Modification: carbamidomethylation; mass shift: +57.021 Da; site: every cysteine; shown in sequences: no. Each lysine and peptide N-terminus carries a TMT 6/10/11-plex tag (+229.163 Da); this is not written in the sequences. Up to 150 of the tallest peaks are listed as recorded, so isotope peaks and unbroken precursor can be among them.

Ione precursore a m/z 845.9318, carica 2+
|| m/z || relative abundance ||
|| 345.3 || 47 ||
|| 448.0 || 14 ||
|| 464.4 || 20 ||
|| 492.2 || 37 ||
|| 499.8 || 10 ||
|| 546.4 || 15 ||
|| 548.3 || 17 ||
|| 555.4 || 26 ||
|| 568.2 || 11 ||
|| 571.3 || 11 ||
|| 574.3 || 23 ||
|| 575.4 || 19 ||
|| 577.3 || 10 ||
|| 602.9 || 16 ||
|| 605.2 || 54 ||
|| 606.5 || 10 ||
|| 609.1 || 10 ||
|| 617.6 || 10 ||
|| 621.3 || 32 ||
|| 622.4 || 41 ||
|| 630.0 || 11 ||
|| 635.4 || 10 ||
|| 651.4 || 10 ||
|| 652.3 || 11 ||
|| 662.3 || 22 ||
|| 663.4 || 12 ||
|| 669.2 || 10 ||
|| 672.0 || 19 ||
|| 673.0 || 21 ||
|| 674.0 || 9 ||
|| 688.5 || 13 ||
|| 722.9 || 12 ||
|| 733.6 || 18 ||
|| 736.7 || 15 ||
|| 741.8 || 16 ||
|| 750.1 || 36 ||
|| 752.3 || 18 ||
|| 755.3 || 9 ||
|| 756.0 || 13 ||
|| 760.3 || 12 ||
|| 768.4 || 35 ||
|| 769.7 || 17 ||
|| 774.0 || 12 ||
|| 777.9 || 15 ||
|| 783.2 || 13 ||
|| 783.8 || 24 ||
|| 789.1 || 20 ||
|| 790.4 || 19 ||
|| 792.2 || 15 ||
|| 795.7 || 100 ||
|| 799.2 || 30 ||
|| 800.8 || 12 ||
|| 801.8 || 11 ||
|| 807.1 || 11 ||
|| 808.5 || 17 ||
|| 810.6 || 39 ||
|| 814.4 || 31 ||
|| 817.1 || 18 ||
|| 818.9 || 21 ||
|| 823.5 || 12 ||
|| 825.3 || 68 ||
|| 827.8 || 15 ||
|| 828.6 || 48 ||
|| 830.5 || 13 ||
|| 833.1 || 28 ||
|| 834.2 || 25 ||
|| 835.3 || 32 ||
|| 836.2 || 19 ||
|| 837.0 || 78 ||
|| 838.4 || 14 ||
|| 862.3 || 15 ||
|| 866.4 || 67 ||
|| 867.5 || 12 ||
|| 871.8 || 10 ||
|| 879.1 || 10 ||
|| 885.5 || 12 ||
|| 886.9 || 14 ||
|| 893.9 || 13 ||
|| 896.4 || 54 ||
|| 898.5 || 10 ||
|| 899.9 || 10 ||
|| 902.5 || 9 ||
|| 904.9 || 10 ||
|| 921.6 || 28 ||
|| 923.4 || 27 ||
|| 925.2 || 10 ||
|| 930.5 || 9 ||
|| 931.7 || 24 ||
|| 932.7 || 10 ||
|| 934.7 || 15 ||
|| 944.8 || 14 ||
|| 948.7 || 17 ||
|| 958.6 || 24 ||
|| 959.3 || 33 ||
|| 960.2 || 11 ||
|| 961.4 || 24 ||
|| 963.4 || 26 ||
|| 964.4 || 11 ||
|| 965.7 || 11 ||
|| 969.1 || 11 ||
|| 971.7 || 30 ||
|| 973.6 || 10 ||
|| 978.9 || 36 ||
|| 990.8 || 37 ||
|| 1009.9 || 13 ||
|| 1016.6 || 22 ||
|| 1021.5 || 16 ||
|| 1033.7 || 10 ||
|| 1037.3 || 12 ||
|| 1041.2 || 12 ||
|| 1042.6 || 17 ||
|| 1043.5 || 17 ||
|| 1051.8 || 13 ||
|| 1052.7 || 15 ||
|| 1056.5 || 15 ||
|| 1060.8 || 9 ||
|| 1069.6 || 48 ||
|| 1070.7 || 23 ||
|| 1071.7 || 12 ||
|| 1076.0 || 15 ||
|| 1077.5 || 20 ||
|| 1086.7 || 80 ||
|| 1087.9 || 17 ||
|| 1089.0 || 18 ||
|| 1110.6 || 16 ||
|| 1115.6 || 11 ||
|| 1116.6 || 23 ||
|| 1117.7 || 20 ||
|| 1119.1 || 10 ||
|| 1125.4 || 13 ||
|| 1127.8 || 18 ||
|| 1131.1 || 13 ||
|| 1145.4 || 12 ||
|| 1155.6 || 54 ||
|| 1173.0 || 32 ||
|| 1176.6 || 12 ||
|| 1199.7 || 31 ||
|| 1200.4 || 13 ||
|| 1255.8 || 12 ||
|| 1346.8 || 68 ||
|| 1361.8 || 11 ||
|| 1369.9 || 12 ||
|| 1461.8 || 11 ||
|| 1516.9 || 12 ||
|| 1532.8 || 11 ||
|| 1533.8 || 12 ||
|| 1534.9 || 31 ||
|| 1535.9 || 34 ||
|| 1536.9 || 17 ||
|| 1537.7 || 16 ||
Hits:
1. DFLW[Trp->Kynurenin]AGFGQNFR, 90%
Elemental formula: C77[13C]4H112N19[15N]O20 | Calculated mass: 1689.8466 Da | Precursor error: +1.4 ppm | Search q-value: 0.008 | Protein: phosphoenolpyruvate carboxykinase (GTP) (PAPYR_1883, A0ABQ8UUK3) | Protein positions: 594-605 | Organism: Paratrimastix pyriformis | Precursor neutral mass: 1689.849 Da
Peak identities:
b1: 345.3
a2: 464.4
b2: 492.2
a3: 577.3
b3: 605.2
y5: 621.3
y6: 768.4
y7: 825.3
prec-H2O 2+: 837.0
b5: 866.4
b5 isotope: 867.5
y8: 896.4
b6: 923.4
y9: 1086.7
y10: 1199.7
y11: 1346.8

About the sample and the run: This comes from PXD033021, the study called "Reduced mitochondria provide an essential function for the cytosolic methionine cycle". Sample species: Paratrimastix pyriformis. Proteins were subjected to digestion with trypsin. For these measurements the instrument was Orbitrap Fusion and fragmentation was done by CID. Fragments were measured at unit resolution, so match them within 0.5 m/z.